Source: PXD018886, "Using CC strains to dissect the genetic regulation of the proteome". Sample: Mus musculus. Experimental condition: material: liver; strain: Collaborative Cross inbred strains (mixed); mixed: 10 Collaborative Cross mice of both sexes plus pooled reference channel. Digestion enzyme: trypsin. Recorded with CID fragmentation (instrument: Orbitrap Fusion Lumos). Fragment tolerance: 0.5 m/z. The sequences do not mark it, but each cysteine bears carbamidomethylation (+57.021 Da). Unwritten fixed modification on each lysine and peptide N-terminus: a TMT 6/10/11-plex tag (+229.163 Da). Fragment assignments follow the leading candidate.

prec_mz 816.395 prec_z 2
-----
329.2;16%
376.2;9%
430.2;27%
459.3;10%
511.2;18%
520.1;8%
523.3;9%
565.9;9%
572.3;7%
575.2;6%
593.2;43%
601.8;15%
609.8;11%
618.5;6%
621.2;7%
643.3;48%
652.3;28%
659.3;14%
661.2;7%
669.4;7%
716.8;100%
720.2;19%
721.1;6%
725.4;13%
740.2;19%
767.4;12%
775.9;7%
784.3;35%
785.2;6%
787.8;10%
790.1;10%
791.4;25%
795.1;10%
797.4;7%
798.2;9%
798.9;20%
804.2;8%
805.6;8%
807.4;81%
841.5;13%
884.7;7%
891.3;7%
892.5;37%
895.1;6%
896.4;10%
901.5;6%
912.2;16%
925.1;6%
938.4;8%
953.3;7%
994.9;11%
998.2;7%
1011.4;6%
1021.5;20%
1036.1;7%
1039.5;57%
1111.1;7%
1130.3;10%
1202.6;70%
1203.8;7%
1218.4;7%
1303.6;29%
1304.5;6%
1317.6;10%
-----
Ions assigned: y3 (430.2); y4 (593.2); y5 (740.2); y6 (841.5); y7 (912.2); y8 (1011.4); b3 (621.2); b4 (720.2); b5 (791.4); b6 (892.5); b7 (1039.5); b8 (1202.6); y4-H2O (575.2); b7-H2O (1021.5); b1 or y2 (329.2); b9 or y10 (1303.6); prec-H2O²⁺ (807.4); b4 13C (721.1)
Candidate peptides:
1) VYEVATFYTM[Oxidation]Y, probability 99%
Modified residues: oxidation on M10; Monoisotopic mass: 1630.7792 Da; Intensity explained: 46%; Bonds covered: 6 of 10; Protein's organism: Mus musculus; Specificity: one end was not made by the enzyme; Order not shown by the fragments: V1-E3, T9-Y11